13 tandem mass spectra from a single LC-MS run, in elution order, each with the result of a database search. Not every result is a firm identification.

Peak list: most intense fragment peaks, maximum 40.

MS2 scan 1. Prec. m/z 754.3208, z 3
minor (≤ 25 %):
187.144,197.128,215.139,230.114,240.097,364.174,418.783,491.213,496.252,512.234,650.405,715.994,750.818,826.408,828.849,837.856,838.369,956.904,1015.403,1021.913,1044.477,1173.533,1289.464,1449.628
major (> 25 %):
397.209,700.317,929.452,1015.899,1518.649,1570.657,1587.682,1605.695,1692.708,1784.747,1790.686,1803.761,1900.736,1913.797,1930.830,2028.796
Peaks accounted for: 397.209: y3, 512.234: y4, 700.317: y6, 929.452: y8, 1044.477: y9, 1173.533: y10, 1449.628: y12, 1790.686: y15, 215.139: b2, 1518.649: y13-18, 1605.695: y14-18, 1692.708: y15-98, 1900.736: y16-18, 2028.796: y17-18, 1015.403: y17-17^2, 197.128: b2-18, 187.144: a2, 230.114: int(TQ)
Sequence: LTQQS(+79.97)SSFEEDTKSTDSYK, about even or LTQQSSS(+79.97)FEEDTKSTDSYK, less likely or LTQQSS(+79.97)SFEEDTKSTDSYK, less likely

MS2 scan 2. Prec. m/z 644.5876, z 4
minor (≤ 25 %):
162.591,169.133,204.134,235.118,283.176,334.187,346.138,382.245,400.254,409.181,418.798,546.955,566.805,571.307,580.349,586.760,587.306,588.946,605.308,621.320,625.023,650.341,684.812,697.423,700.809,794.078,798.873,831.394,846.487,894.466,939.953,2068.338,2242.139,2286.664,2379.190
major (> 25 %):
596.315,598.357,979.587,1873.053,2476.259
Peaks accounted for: 204.134: y2, 400.254: y4, 598.357: y6, 697.423: y7, 979.587: y10, 1873.053: y18, 625.023: y18^3, 2242.139: y21, 2379.190: y22, 2476.259: y23, 334.187: b3, 684.812: b12^2, 798.873: b14^2, 939.953: b17^2, 382.245: y4-18, 580.349: y6-18, 605.308: b6-98, 571.307: b11-98^2, 169.133: a2, 235.118: int(PH), 283.176: int(PGK)
Sequence: VPHTST(+79.97)PPRVSEVEPGKVPTPVGK, about even or VPHTS(+79.97)TPPRVSEVEPGKVPTPVGK, less likely or VPHT(+79.97)STPPRVSEVEPGKVPTPVGK, less likely

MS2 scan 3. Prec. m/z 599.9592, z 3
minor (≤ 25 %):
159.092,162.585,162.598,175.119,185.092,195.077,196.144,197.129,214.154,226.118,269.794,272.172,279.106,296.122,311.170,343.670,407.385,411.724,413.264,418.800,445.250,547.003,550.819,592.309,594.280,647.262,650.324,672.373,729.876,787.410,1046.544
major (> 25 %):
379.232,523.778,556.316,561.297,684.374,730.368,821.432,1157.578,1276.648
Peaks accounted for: 175.119: y1, 272.172: y2, 556.316: y5, 684.374: y6, 821.432: y7, 1046.544: y9, 523.778: y9^2, 1276.648: y11, 1157.578: y10-18, 729.876: y13-98^2, 311.170: b3-98, 214.154: a2, 594.280: precursor-17^3, 197.129: int(VP), 226.118: int(PQ)
Sequence: QLS(+79.97)LTEPQHQANVPR, highly likely or QLSLT(+79.97)EPQHQANVPR, less likely
Calculated monoisotopic mass: 1796.8571 Da
Explained intensity: 52%
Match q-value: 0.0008

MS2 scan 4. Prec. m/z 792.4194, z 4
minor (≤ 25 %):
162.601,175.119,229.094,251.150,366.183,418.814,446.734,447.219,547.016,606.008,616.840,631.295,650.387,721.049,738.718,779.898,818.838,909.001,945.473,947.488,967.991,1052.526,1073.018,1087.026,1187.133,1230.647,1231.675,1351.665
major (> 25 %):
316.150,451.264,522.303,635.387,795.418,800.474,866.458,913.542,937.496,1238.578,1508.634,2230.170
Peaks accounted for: 175.119: y1, 451.264: y3, 522.303: y4, 635.387: y5, 795.418: y6, 866.458: y7, 937.496: y8, 1052.526: y9, 1238.578: y11, 1351.665: y12, 967.991: y17^2, 229.094: b2, 446.734: b8^2, 616.840: b11^2, 606.008: b16^3, 2230.170: b20, 1230.647: y22-17^2, 251.150: int(HL)
Sequence: NNKPVHTTILNPHVHLIGEDAAC(+57.02)IAYIR, highly likely
Calculated monoisotopic mass: 3165.6506 Da
Explained intensity: 66%
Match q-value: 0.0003

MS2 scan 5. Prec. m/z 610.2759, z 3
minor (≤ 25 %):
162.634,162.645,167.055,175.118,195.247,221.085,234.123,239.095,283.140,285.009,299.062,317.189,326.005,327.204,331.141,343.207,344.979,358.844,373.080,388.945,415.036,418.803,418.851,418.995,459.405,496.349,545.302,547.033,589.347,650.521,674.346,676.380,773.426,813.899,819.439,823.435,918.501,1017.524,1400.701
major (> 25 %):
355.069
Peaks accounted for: 175.118: y1, 343.207: y3, 589.347: y5, 676.380: y6, 823.435: y7, 1017.524: y9, 1400.701: y13, 331.141: b3-98, 234.123: a2
Sequence: NFS(+79.97)PNTAGHFSFVPAR, highly likely
Calculated monoisotopic mass: 1827.8094 Da
Explained intensity: 19%
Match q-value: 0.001

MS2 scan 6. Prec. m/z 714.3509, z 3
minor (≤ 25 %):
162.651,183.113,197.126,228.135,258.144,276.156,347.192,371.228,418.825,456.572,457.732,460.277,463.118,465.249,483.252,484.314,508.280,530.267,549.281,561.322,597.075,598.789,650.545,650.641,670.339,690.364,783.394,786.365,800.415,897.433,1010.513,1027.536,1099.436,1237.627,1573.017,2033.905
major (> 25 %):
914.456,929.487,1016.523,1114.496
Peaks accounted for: 276.156: y2, 347.192: y3, 460.277: y4, 561.322: y5, 690.364: y6, 1114.496: y10, 371.228: b3, 484.314: b4, 800.415: b7, 914.456: b8, 457.732: b8^2, 1027.536: b9, 258.144: y2-18, 929.487: y9-98, 465.249: y9-98^2, 1016.523: y10-98, 783.394: b7-17, 897.433: b8-17, 1010.513: b9-17, 549.281: b10-17^2, 228.135: int(NI)
Sequence: KLELSDNNISGS(+79.97)LETLAEK, almost certain
Calculated monoisotopic mass: 2140.0301 Da
Explained intensity: 81%

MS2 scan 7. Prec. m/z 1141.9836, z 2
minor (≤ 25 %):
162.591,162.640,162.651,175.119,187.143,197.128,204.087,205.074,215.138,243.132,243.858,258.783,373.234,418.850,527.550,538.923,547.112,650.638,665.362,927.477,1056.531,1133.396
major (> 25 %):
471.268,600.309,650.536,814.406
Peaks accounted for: 175.119: y1, 471.268: y4, 600.309: y5, 814.406: y7, 927.477: y8, 1056.531: y9, 215.138: b2, 197.128: b2-18, 187.143: a2, 243.132: int(LE)
Sequence: ITLEDDS(+79.97)DEEELDVEPAQR, highly likely or IT(+79.97)LEDDSDEEELDVEPAQR, less likely
Calculated monoisotopic mass: 2281.9475 Da
Explained intensity: 64%
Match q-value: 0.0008

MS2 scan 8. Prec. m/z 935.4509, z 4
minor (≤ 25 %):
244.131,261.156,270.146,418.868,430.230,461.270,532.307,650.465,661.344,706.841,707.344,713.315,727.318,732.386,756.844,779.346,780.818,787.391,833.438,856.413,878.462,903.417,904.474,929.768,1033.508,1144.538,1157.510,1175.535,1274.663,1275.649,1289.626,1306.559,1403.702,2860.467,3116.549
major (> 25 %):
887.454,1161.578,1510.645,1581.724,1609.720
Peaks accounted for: 261.156: y2, 461.270: y4, 532.307: y5, 661.344: y6, 732.386: y7, 833.438: y8, 904.474: y9, 1033.508: y10, 1161.578: y11, 1274.663: y12, 779.346: b6, 1175.535: b10, 1306.559: b11, 727.318: b12^2, 1510.645: b13, 1609.720: b14, 903.417: b16^2, 1289.626: b23^2, 244.131: y2-17, 887.454: y9-17, 1144.538: y11-17, 1157.510: b10-18, 706.841: b13-98^2, 1581.724: a14
Sequence: RIQS(+79.97)DVTHSAMFGVPVSQSTQQLQEATAEASLNK, highly likely or RIQSDVT(+79.97)HSAMFGVPVSQSTQQLQEATAEASLNK, less likely
Calculated monoisotopic mass: 3737.7720 Da
Explained intensity: 84%
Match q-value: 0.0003

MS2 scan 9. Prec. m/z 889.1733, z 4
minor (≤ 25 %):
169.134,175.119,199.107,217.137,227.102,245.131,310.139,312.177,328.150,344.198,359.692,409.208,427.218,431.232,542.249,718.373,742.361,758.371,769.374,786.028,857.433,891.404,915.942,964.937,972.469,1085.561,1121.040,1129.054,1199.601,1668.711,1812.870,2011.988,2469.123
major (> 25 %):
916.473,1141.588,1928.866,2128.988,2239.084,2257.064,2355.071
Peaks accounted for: 175.119: y1, 312.177: y2, 718.373: y6, 359.692: y6^2, 916.473: y8, 1141.588: y10, 1668.711: y15, 891.404: y16^2, 1928.866: y17, 964.937: y17^2, 2128.988: y19, 2355.071: y21, 2469.123: y22, 245.131: b2, 344.198: b3, 431.232: b4, 758.371: b7, 857.433: b8, 972.469: b9, 1085.561: b10, 1199.601: b11, 915.942: y17-98^2, 1129.054: y21-98^2, 217.137: a2, 199.107: int(PT), 227.102: int(PE), 310.139: int(PTE-18), 328.150: int(PTE), 427.218: int(PTEV), 542.249: int(PTEVD)
Sequence: IMVSPTEVDLNPETVFLDASSS(+79.97)PQPTPATHHR, about even or IMVSPTEVDLNPETVFLDAS(+79.97)SSPQPTPATHHR, less likely or IMVSPTEVDLNPETVFLDASS(+79.97)SPQPTPATHHR, less likely

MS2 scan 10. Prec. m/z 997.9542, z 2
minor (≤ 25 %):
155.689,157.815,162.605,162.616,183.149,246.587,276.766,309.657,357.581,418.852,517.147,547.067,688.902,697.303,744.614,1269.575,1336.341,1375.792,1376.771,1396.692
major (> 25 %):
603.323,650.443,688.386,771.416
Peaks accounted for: 603.323: y5, 771.416: y7, 1375.792: y13, 688.386: y13^2
Sequence: S(+79.97)SS(+79.97)PTPPPLSIPAPPAYR, less likely or SSS(+79.97)PT(+79.97)PPPLSIPAPPAYR, less likely or SS(+79.97)S(+79.97)PTPPPLSIPAPPAYR, less likely or S(+79.97)SSPT(+79.97)PPPLSIPAPPAYR, less likely

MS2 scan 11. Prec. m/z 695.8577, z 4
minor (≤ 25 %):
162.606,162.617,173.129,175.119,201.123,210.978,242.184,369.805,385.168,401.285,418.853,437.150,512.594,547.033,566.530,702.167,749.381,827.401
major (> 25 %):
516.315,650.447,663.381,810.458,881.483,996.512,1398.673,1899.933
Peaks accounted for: 175.119: y1, 401.285: y3, 516.315: y4, 663.381: y5, 810.458: y6, 881.483: y7, 996.512: y8, 242.184: b2, 1398.673: b13, 749.381: b14^2, 1899.933: b18, 827.401: b16-18^2, 173.129: int(SL-28), 201.123: int(SL)
Sequence: LKENLGEGAKNDEVSSLDAFFDLIR, highly likely
Calculated monoisotopic mass: 2779.4028 Da
Explained intensity: 78%
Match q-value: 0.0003

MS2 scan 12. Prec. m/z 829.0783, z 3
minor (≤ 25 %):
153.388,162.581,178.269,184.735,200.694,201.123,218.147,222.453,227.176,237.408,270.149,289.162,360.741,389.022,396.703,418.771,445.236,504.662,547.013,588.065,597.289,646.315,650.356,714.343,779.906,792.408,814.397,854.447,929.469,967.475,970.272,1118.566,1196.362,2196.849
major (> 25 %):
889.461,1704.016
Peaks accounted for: 792.408: y7, 396.703: y7^2, 889.461: y8, 445.236: y8^2, 1118.566: y10, 227.176: b2, 929.469: b9-98, 201.123: int(LS)
Sequence: LLDFGS(+79.97)LSNLQVTQPPVGMNFK, less likely or LLDFGSLS(+79.97)NLQVTQPPVGMNFK, less likely

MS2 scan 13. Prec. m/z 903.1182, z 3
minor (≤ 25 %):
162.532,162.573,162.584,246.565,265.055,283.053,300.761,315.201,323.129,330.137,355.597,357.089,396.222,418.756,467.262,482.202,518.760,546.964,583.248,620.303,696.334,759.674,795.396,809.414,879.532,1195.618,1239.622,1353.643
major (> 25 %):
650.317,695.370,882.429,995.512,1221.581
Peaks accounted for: 315.201: y3, 482.202: y4, 583.248: y5, 696.334: y6, 795.396: y7, 882.429: y8, 995.512: y9, 1195.618: y11, 467.262: b5, 695.370: b7, 809.414: b8, 1221.581: b13-18, 265.055: int(S(+79.97)P), 330.137: int(NSQ), 396.222: int(PAVQ)
Sequence: APAVQDINSQGSALC(+57.02)SLISVLTS(+79.97)PAK, highly likely
Calculated monoisotopic mass: 2706.3299 Da
Explained intensity: 67%
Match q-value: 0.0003

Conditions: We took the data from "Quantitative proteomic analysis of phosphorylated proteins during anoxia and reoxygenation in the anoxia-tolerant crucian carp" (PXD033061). The sample analysed here came from Carassius carassius. Sample conditions: material: brain; extract: phosphopeptides (TiO2 enrichment). The digesting enzyme was trypsin. Instrument for these spectra: Q Exactive.